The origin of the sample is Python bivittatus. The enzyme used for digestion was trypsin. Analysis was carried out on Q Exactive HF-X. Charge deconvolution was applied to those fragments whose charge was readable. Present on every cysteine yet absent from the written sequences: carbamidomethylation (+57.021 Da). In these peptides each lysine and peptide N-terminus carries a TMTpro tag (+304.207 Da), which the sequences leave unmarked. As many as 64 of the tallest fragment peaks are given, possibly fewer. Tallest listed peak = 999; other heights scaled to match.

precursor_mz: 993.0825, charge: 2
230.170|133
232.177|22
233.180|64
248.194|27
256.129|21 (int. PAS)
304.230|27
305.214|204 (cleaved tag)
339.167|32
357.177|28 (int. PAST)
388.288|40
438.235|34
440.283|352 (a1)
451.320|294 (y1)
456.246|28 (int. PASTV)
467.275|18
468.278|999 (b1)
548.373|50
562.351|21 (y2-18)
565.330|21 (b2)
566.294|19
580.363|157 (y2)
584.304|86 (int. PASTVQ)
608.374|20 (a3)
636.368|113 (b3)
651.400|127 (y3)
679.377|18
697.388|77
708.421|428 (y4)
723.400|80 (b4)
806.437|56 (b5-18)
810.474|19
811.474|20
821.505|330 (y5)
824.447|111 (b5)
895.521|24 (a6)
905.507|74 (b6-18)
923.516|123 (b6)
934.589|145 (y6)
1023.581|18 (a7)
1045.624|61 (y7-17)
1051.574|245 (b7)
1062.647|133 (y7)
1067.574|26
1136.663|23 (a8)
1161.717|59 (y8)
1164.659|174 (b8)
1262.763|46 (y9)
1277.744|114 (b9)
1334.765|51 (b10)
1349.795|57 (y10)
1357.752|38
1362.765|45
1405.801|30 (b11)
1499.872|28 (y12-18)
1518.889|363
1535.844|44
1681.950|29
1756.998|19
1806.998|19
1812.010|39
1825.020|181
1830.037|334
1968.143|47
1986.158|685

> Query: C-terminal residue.
Residue: lysine (K).

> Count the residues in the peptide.
Number of residues: 13.

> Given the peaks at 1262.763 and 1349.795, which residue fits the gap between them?
The residue mass of serine (S) is 87.032, which matches the gap of 87.032.

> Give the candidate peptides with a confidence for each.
{"YPASTVQILGAEK": "99%"}

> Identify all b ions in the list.
b1, b2, b3, b4, b5, b6, b7, b8, b9, b10 and b11.